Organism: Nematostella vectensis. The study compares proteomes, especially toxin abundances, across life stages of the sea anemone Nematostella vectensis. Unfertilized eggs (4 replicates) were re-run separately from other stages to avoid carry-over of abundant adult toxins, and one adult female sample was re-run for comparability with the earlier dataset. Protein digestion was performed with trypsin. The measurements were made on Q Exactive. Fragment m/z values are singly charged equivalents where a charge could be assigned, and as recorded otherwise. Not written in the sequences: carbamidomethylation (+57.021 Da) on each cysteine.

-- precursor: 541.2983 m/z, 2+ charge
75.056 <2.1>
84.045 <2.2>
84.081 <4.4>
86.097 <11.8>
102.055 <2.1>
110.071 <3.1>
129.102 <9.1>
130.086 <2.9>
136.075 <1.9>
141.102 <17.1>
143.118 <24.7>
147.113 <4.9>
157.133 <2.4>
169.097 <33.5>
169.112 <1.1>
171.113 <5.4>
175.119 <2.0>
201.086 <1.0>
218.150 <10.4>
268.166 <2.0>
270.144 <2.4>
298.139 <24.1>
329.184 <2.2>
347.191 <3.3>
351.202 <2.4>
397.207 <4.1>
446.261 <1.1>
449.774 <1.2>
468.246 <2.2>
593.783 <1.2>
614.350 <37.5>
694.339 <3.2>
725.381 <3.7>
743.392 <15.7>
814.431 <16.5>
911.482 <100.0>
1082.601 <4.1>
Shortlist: {"GIPAEPAVEAK": "near certain, 99%"}
Formula: C48H80N12O16
Precursor mass error: +0.5 ppm
Explained intensity: 93%
Bond coverage: 8 of 10
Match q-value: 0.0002
Source protein: Beta-hexosaminidase (NEMVEDRAFT_v1g237718, A7RET7)
Protein's organism: Nematostella vectensis
Peak labels: 84.045 Imm-E-H2O | 84.081 Imm-K-NH3 | 86.097 Imm-L/I | 102.055 Imm-E | 129.102 y1-H2O | 130.086 y1-NH3 | 141.102 int(PA-CO) | 143.118 a2 | 147.113 y1 | 169.097 int(PA) | 171.113 b2 | 201.086 int(AE) | 218.150 y2 | 268.166 b3 | 298.139 int(PAE) | 329.184 y3-H2O | 347.191 y3 | 397.207 int(EPAV) | 446.261 y4 | 468.246 b5 | 614.350 y6 | 725.381 y7-H2O | 743.392 y7 | 814.431 y8 | 911.482 y9